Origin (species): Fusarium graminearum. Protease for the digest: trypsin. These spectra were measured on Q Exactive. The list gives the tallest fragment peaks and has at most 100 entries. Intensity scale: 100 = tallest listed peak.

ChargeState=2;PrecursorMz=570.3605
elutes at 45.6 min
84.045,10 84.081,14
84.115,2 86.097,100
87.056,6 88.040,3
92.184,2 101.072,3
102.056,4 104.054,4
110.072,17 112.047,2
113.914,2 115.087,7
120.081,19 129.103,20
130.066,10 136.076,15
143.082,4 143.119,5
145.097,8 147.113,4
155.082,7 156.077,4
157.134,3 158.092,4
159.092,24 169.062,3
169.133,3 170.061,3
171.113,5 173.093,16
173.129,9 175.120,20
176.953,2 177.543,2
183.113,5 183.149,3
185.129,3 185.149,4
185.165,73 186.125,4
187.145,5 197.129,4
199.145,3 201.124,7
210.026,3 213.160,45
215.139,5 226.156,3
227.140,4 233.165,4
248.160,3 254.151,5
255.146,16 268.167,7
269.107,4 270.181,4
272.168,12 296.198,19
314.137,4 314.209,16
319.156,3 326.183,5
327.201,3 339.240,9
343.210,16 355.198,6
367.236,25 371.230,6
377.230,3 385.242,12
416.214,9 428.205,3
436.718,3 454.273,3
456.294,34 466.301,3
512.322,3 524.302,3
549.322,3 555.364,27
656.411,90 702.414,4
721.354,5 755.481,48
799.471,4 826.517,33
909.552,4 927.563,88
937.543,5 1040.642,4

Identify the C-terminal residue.
Arginine (R)

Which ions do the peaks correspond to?
175.120 = y1 +R, 343.210 = y3 +AP, 456.294 = y4 +L, 555.364 = y5 +V, 656.411 = y6 +T, 755.481 = y7 +V, 826.517 = y8 +A, 927.563 = y9 +T, 1040.642 = y10 +L, 213.160 = b2 +VL, 314.209 = b3 +T, 385.242 = b4 +A, 158.092 = y1-NH3, 255.146 = y2-NH3, 326.183 = y3-NH3, 909.552 = y9-H2O, 296.198 = b3-H2O, 367.236 = b4-H2O, 466.301 = b5-H2O, 185.165 = a2, 143.119 = int(AV-CO), 145.097 = int(TA-CO), 155.082 = int(TA-H2O), 157.134 = int(LA-CO), 171.113 = int(AV), 173.093 = int(TA), 173.129 = int(VT-CO), 183.113 = int(VT-H2O), 185.129 = int(LA), 187.145 = int(LT-CO), 197.129 = int(LT-H2O), 201.124 = int(VT), 215.139 = int(LT), 371.230 = int(AVTV), 86.097 = imm L/I

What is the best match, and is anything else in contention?
VLTAVTVLAPR
Confidence: secure

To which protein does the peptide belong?
Maf-like protein (FUG_LOCUS541866, A0A2H3HKL5, Gibberella zeae), residues 157 to 167.

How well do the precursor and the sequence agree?
We calculate m/z 570.3610, so the error is -0.8 ppm.